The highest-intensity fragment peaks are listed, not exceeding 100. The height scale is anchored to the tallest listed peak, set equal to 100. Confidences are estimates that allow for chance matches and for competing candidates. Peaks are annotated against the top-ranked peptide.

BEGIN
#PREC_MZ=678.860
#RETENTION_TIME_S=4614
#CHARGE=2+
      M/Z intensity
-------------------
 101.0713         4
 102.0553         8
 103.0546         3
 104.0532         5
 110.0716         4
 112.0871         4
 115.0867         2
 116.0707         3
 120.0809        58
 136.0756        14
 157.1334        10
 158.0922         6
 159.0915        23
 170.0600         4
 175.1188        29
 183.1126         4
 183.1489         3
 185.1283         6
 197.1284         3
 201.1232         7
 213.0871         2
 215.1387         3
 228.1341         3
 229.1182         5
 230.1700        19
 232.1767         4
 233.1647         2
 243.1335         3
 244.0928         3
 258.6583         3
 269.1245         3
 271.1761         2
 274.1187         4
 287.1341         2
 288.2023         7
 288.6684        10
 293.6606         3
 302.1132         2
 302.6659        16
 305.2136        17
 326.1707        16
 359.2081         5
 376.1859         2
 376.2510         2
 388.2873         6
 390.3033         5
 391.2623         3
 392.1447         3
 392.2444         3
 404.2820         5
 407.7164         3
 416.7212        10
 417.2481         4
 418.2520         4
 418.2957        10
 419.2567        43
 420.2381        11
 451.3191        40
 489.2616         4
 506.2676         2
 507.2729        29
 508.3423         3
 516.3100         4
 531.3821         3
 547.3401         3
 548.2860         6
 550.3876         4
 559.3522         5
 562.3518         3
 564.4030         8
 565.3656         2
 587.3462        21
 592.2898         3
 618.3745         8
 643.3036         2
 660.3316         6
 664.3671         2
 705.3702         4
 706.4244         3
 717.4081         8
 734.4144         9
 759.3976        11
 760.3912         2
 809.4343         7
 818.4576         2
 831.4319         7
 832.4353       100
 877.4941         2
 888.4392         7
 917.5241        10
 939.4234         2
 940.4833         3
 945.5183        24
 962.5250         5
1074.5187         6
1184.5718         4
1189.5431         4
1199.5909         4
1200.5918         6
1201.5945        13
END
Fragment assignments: 175.1188 is y1 +R, 417.2481 is y3 +LE, 548.2860 is y4 +M, 939.4234 is y7 +FDE, 418.2957 is b1 +[TMTpro]-L, 565.3656 is b2 +F, 809.4343 is b4 +DE, 940.4833 is b5 +M, 158.0922 is y1-NH3, 287.1341 is y2-NH3, 390.3033 is a1, 102.0553 is immonium E, 104.0532 is immonium M, 112.0871 is immonium R-NH3, 120.0809 is immonium F, 305.2136 is tag ion
Candidates, best first:
1. [TMTpro]-LFDEMLER: strong
Mods: a TMTpro tag on the N-terminus; Chemical formula: C54[13C]7H98N12[15N]2O18S; Theoretical neutral mass: 1355.7080 Da; Share of listed intensity explained: 20%; Bond coverage: 5 of 7; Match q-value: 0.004; Neutral mass: 1355.705 Da; Order not fixed by the main ion series: D3-E4, L6-E7
Likely also present: [TMTpro]-NPAFLDWEVNEELR (3+), giving 288.2023 is y2, 516.3100 is b2, 587.3462 is b3, 660.3316 is y5, 734.4144 is b4, 759.3976 is y6, 888.4392 is y7, 962.5250 is b6, 1074.5187 is y8, 1189.5431 is y9

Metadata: Source organism: Arabidopsis thaliana. Experimental condition: material: seedlings; medium: MS solid medium. The protease used was trypsin. Mass spectrometer: Q Exactive HF. Fragmentation method: HCD.